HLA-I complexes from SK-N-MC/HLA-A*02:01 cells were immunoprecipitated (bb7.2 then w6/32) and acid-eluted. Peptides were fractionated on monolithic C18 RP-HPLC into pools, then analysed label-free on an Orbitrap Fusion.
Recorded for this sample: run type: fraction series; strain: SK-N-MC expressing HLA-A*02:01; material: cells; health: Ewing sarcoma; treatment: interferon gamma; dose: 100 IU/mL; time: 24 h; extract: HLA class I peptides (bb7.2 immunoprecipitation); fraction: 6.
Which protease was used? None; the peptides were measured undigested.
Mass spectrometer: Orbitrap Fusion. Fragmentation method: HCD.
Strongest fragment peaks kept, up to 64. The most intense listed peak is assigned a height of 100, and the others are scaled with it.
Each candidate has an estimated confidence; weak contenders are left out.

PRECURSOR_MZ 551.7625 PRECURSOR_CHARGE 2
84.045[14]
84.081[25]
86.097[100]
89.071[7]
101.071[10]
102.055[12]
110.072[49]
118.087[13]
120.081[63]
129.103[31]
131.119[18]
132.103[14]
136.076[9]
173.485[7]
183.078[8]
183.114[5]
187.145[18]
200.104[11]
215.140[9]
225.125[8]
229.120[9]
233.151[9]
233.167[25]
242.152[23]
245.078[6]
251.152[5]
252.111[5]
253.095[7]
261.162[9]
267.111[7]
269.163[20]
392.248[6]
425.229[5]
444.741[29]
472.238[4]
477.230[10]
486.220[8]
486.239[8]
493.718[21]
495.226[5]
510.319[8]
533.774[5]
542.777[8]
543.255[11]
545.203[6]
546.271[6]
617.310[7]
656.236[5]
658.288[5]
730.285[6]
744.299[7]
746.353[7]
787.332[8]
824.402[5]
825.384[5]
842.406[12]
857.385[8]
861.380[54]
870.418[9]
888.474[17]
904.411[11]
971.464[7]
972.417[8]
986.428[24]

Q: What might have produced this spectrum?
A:
1. LQDEANYHL - firm

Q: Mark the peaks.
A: [(86.097, "imm L/I"), (861.380, "y7"), (110.072, "imm H"), (242.152, "b2"), (269.163, "y2"), (84.045, "imm E-H2O"), (132.103, "y1"), (102.055, "imm E"), (543.255, "precursor-NH3^2"), (101.071, "imm Q"), (136.076, "imm Y"), (225.125, "b2-NH3"), (486.220, "b4"), (972.417, "y8-NH3"), (746.353, "y6"), (617.310, "y5"), (546.271, "y4"), (495.226, "y8^2"), (251.152, "y2-H2O")]
Further peaks fit a co-eluting peptide: AQYEHDLEV, charge 2, m/z 552.25; its peaks: y1 118.087, b2 200.104, b6 744.299, b7 857.385, y7 904.411, b8 986.428